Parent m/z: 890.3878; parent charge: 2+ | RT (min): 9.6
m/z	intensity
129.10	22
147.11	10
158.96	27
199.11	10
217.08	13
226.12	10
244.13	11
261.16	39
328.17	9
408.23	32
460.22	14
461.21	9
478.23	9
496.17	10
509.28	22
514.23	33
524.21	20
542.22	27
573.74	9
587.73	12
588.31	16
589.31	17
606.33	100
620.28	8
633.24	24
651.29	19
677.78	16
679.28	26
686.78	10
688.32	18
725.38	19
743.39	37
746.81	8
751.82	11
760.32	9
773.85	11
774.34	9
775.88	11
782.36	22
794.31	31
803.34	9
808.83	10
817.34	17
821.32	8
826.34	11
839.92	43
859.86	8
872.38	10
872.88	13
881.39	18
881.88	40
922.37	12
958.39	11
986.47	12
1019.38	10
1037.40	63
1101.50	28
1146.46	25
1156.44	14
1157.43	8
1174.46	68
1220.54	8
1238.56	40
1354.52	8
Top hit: TDTSHHDQDHPTFNK 99%
Theoretical neutral mass: 1778.7608 Da | Precursor error: +0.1 ppm | Bond coverage: 12 of 14 | Precursor neutral mass: 1778.761 Da | Residues the ladder does not order: T1-D2, T3-S4
Labelled peaks: {"y5": 606.33, "b10": 1174.46, "b9": 1037.40, "y10": 1238.56, "precursor-NH3^2+": 881.88, "y2": 261.16, "y6": 743.39, "a5": 514.23, "y3": 408.23, "b7": 794.31, "y9": 1101.50, "b5": 542.22, "b6": 679.28, "a10": 1146.46, "y4": 509.28, "y13^2+": 782.36, "y1-H2O": 129.10, "b5-H2O": 524.21, "y6-H2O": 725.38, "a6": 651.29, "y11^2+": 688.32, "precursor-H2O^2+": 881.39, "y5-NH3": 589.31, "b14^2+": 817.34, "b12-H2O^2+": 677.78, "y5-H2O": 588.31, "b10-H2O": 1156.44, "PTFN internal": 460.22, "b2": 217.08, "b8": 922.37, "b10^2+": 587.73, "y8": 986.47, "y13-NH3^2+": 773.85, "y2-NH3": 244.13, "b12^2+": 686.78, "PT internal": 199.11, "b9-H2O": 1019.38, "y1": 147.11, "b14-NH3^2+": 808.83, "b13^2+": 760.32, "y10-H2O": 1220.54, "b10-NH3": 1157.43}

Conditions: The sample is from Homo sapiens. Conditions of this sample: material: cerebral thrombus; clinical group: acute ischemic stroke with large vessel occlusion; treatment: mechanical thrombectomy; extract: gel portion 130-40 kDa, in-gel tryptic digest. Enzymatic digestion was performed using trypsin. Acquisition details: instrument Q Exactive, fragmentation HCD.